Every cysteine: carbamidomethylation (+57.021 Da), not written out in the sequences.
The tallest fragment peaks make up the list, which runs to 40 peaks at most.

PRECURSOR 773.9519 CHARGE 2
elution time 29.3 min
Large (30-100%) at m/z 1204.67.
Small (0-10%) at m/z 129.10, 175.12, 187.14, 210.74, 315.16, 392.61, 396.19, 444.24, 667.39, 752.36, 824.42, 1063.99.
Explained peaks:
1204.67 y11
824.42 y7
175.12 y1
187.14 a2
Best match: TIKPGLIYTNSALR [60%]

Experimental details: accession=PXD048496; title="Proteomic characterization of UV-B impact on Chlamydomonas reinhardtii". Source organism: Chlamydomonas reinhardtii. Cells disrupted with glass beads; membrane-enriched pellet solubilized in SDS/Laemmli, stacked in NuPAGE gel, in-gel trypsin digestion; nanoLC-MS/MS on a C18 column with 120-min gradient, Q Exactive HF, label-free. Recorded for this sample: material: cells, membrane-enriched pellet; treatment: control (UV-B blocked); time: 16 h; medium: High Salt Medium. Proteolytic enzyme: trypsin. Mass spectrometer: Q Exactive HF.